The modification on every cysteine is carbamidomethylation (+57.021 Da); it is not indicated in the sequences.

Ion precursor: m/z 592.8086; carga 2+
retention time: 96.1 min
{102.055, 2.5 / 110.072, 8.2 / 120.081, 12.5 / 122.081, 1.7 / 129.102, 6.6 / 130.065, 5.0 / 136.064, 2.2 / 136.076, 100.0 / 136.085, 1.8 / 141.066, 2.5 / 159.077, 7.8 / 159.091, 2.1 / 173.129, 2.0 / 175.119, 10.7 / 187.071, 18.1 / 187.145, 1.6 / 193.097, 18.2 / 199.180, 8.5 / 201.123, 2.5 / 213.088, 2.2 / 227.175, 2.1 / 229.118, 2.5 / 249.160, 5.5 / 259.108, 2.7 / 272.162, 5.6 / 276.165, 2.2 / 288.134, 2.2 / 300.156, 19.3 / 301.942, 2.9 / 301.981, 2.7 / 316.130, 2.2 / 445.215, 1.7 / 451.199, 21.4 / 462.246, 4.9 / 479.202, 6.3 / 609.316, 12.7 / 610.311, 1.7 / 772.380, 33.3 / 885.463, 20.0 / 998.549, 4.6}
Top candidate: GEIIYFWTR
How sure: confident
Calculated mass: 1183.6026 Da
Precursor mass error: +0.0 ppm
Explained intensity: 73%
Bond coverage: 7 of 8
Neutral mass: 1183.603 Da
Order not fixed by the main ion series: G1-E2
Identified fragments:
{102.055, 2.5 [imm. E] / 110.072, 8.2 [unassigned] / 120.081, 12.5 [imm. F] / 122.081, 1.7 [unassigned] / 129.102, 6.6 [unassigned] / 130.065, 5.0 [unassigned] / 136.064, 2.2 [unassigned] / 136.076, 100.0 [imm. Y] / 136.085, 1.8 [unassigned] / 141.066, 2.5 [unassigned] / 159.077, 7.8 [a2] / 159.091, 2.1 [imm. W] / 173.129, 2.0 [unassigned] / 175.119, 10.7 [y1] / 187.071, 18.1 [b2] / 187.145, 1.6 [unassigned] / 193.097, 18.2 [unassigned] / 199.180, 8.5 [int. II-CO] / 201.123, 2.5 [unassigned] / 213.088, 2.2 [unassigned] / 227.175, 2.1 [int. II] / 229.118, 2.5 [unassigned] / 249.160, 5.5 [unassigned] / 259.108, 2.7 [unassigned] / 272.162, 5.6 [a3] / 276.165, 2.2 [y2] / 288.134, 2.2 [int. WT] / 300.156, 19.3 [b3] / 301.942, 2.9 [unassigned] / 301.981, 2.7 [unassigned] / 316.130, 2.2 [unassigned] / 445.215, 1.7 [y3-NH3] / 451.199, 21.4 [unassigned] / 462.246, 4.9 [y3] / 479.202, 6.3 [unassigned] / 609.316, 12.7 [y4] / 610.311, 1.7 [unassigned] / 772.380, 33.3 [y5] / 885.463, 20.0 [y6] / 998.549, 4.6 [y7]}

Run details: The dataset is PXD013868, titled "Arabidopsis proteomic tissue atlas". The biological material was derived from Arabidopsis thaliana. Experimental condition: strain: Columbia-0; genotype: wild type. The protease used was trypsin. Spectra from Q Exactive HF, fragmentation method HCD.